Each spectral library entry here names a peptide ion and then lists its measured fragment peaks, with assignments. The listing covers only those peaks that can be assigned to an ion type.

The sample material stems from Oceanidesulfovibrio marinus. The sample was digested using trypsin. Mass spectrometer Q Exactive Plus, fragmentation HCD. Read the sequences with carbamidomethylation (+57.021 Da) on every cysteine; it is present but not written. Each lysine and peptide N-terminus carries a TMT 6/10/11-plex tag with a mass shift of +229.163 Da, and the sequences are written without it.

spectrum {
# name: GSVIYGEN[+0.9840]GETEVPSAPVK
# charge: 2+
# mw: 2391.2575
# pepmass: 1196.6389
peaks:
(230.170, 16) tag ion;
(287.191, 3) b1;
(346.229, 1) a2;
(374.223, 7) b2;
(376.275, 37) y1;
(445.297, 6) a3;
(452.248, 1) internal PSAPV;
(473.292, 22) b3;
(475.343, 2) y2;
(558.382, 3) a4;
(572.396, 75) y3;
(586.376, 32) b4;
(643.434, 14) y4;
(721.443, 3) a5;
(730.468, 4) y5;
(749.439, 19) b5;
(806.458, 5) b6;
(809.510, 2) y6-18;
(827.519, 100) y6;
(907.508, 2) a7;
(926.589, 14) y7;
(935.504, 12) b7;
(1050.531, 36) b8;
(1055.634, 4) y8;
(1107.548, 2) b9;
(1156.680, 7) y9;
(1187.632, 16) precursor-18^2;
(1236.595, 9) b10;
(1337.643, 4) b11;
(1342.742, 19) y11;
(1438.692, 2) a12;
(1448.672, 2) b12-18;
(1457.765, 5) y12;
(1466.686, 19) b12;
(1537.761, 3) a13;
(1547.748, 2) b13-18;
(1565.753, 41) b13;
(1643.833, 7) y14;
(1749.848, 3) b15;
(1802.867, 2) b16-18;
(1806.896, 8) y15;
(1820.875, 10) b16;
(1919.986, 2) y16;
(2016.993, 3) b18
}
Est. probability: 0.99